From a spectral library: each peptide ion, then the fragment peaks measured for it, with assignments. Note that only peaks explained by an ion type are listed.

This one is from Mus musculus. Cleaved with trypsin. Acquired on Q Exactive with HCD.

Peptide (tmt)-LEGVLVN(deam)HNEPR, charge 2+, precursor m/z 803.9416
230.17(100) "cleaved tag"
272.17(98) "y2"
652.32(93) "y5"
955.57(38) "b7"
628.39(33) "b4"
175.12(33) "y1"
741.47(27) "b5"
529.32(26) "b3"
343.25(25) "b1"
472.30(23) "b2"
110.07(22) "Imm-H"
315.26(21) "a1"
600.39(15) "a4"
840.54(12) "b6"
255.14(12) "y2-17"
252.11(11) "int(HN)"
444.30(10) "a2"
381.15(8) "int(HNE)"
363.14(8) "int(HNE-18)"
1135.58(7) "y10"
253.09(7) "int(N(deam)H)"
635.29(6) "y5-17"
158.09(6) "y1-17"
604.34(6) "b9^2 13C"
603.84(6) "b9^2"
979.49(5) "y8"
112.09(5) "Imm-R-17"
496.18(5) "int(N(deam)HNE)"
254.16(5) "y2-18"
1264.63(5) "y11"
546.82(4) "b8^2"
Reliability: 0.99

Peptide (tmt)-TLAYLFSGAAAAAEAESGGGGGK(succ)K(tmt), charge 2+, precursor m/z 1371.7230
230.17(100) "cleaved tag"
515.34(72) "b3"
678.40(53) "b4"
331.22(52) "b1"
444.30(49) "b2"
376.28(30) "y1"
791.49(29) "b5"
303.22(20) "a1"
938.56(12) "b6"
416.31(12) "a2"
120.08(12) "Imm-F"
650.41(9) "a4"
976.53(9) "y8"
487.34(7) "a3"
1154.65(7) "b9 13C"
136.08(7) "Imm-Y"
1153.64(6) "b9"
889.50(4) "y7"
426.29(3) "b2-18"
775.45(3) "y5"
1224.67(3) "b10"
1025.59(3) "b7"
604.39(3) "y2"
718.43(3) "y4"
1305.65(2) "y11"
763.49(2) "a5"
958.52(2) "y8-18"
1206.67(2) "b10-18"
Reliability: 0.90

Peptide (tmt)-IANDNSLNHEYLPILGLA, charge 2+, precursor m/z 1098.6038
669.34(100) "b10^2"
110.07(78) "Imm-H"
183.15(71) "int(LP-28)"
230.17(66) "cleaved tag"
1071.56(52) "b8"
751.37(52) "b11^2 13C"
211.14(50) "int(LP)"
643.36(47) "b4"
604.82(46) "b9^2"
750.87(42) "b11^2"
660.83(30) "b10-17^2"
844.44(29) "b6"
343.25(27) "b1"
957.52(25) "b7"
381.25(20) "int(PILG)"
807.91(18) "b12^2 13C"
324.23(14) "int(LPI)"
315.26(14) "a1"
596.31(13) "b9-17^2"
742.36(13) "b11-17^2"
414.29(12) "b2"
757.41(12) "b5"
252.11(12) "int(NH)"
267.11(12) "int(HE)"
807.41(11) "b12^2"
284.20(11) "int(ILG)"
826.43(9) "b6-18"
1054.55(8) "b8-17"
929.53(8) "a7"
381.15(8) "int(NHE)"
171.11(8) "int(LG)"
203.14(8) "y2"
595.81(8) "b9-18^2"
224.11(8) "int(NH-28)"
660.33(7) "b10-18^2"
528.33(7) "b3"
249.10(7) "int(HE-18)"
143.12(6) "int(LG-28)"
Reliability: 0.99

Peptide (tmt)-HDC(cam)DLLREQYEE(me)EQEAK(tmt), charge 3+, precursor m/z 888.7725
230.17(100) "cleaved tag"
376.28(42) "y1"
482.26(34) "b2"
447.31(33) "y2"
757.31(32) "b4"
954.50(16) "y13^2"
367.23(12) "b1"
576.36(11) "y3"
379.16(11) "b4^2"
704.42(10) "y4"
339.24(10) "a1"
1092.03(9) "y15^2"
870.40(8) "b5"
976.52(8) "y6"
981.45(7) "b13^2 13C"
983.49(6) "b6"
561.78(6) "b7-17^2"
833.46(5) "y5"
687.39(5) "y4-17"
1105.56(5) "y7"
435.70(4) "b5^2"
1149.54(4) "y16^2"
136.08(4) "Imm-Y"
844.90(4) "b11^2"
642.29(3) "b3"
980.95(3) "b13^2"
815.45(3) "y5-18"
110.07(3) "Imm-H"
626.30(3) "b8-17^2"
Reliability: 0.90